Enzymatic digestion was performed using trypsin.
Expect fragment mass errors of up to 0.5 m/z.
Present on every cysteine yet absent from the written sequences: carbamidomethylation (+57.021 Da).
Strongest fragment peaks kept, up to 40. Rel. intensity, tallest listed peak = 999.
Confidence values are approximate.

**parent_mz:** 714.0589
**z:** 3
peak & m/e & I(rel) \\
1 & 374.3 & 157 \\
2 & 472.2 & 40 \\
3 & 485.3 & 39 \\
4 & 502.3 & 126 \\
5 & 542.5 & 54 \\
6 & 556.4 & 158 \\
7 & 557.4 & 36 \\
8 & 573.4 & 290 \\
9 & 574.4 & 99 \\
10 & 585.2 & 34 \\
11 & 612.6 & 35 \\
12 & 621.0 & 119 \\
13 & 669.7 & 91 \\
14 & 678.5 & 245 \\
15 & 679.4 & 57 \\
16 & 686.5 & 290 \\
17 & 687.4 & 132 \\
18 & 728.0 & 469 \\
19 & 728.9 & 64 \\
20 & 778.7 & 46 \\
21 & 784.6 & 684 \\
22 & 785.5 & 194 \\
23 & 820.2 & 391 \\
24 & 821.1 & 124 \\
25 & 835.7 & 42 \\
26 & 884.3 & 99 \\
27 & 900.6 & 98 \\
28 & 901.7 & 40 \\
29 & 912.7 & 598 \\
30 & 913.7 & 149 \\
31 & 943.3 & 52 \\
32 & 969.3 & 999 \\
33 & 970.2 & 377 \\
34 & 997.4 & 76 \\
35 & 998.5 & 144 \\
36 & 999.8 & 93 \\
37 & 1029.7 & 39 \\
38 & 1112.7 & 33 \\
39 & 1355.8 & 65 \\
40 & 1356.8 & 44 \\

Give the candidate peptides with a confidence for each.
(carb)-VISELNGKNIEDVIAQGIGK, 85%

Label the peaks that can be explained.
{"y(4)": 374.3, "y(5)": 502.3, "y(6)": 573.4, "y(7)": 686.5, "y(9)": 900.6, "y(10)": 1029.7, "y(15)++": 778.7, "y(18)++": 943.3, "y(19)++": 999.8, "b(4)": 472.2, "b(5)": 585.2, "b(9)": 998.5, "b(10)++": 556.4, "b(11)++": 621.0, "b(12)": 1355.8, "b(12)++": 678.5, "b(13)++": 728.0, "b(14)++": 784.6, "b(15)++": 820.2, "b(16)++": 884.3, "b(17)++": 912.7, "b(18)++": 969.3, "b(19)++": 997.4, "y(5)-NH3": 485.3, "y(6) isotope": 574.4, "y(7) isotope": 687.4, "y(9) isotope": 901.7, "b(12) isotope": 1356.8}

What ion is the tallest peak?
m/z 969.3 is due to b(18)++, that is, the first 18 residues (VISELNGKNIEDVIAQGI), charge 2+.

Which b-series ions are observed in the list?
b4, b5, b9, b10, b11, b12, b13, b14, b15, b16, b17, b18 and b19.

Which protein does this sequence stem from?
Large ribosomal subunit protein P2 (RPLP2, P05387, Homo sapiens), residues 42 to 61.

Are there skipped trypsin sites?
Missed cleavage count: 1; located after K8.